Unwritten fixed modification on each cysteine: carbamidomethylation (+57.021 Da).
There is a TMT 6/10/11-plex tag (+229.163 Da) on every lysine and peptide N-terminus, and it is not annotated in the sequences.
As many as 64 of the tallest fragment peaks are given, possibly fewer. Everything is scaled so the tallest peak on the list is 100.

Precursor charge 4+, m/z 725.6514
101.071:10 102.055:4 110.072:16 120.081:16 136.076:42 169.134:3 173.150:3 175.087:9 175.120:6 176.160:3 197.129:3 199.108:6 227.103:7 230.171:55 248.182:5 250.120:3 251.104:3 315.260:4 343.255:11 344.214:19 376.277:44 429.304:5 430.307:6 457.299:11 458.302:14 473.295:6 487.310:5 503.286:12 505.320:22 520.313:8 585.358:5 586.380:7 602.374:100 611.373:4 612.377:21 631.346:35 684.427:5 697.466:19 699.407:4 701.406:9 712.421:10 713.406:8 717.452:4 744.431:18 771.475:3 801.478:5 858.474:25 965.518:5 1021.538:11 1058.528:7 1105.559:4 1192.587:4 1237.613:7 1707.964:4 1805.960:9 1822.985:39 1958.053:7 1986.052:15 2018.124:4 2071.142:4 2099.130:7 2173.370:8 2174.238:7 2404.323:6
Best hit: LCQLNYTDIKDYLAQPEK (confidence 99%)
Precursor error: -0.2 ppm; Matched intensity: 69%; Cleavages seen: 14 of 17; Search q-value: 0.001; Order not shown by the fragments: T7-D8, I9-K10, A14-Q15
Peak labels:
376.277 y1
505.320 y2
602.374 y3
343.255 b1
503.286 b2
631.346 b3
744.431 b4
858.474 b5
1021.538 b6
1237.613 b8
1707.964 b10
1822.985 b11
1986.052 b12
2099.130 b13
487.310 y2-H2O
712.421 y4-H2O
713.406 y4-NH3
1105.559 b7-NH3
1805.960 b11-NH3
315.260 a1
1958.053 a12
2071.142 a13
199.108 internal-PE-CO
227.103 internal-PE
473.295 internal-KD
586.380 internal-DIK
701.406 internal-DIKD
101.071 immonium Q
102.055 immonium E
136.076 immonium Y
230.171 tag ion

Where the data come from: Sample source (organism): Homo sapiens. Experimental condition: strain: iPSC line with NKX2-1 GFP and SFTPC tdTomato reporters; material: iPSC-derived alveolar epithelial type 2 cells; genotype: doxycycline-inducible KRAS G12D in AAVS1; extract: whole proteome; tmt mix: doxycycline vs vehicle. Cleavage enzyme: trypsin. Instrument: Q Exactive HF-X. Multiply charged fragments may be listed at their singly charged m/z, since the data were charge-deconvoluted.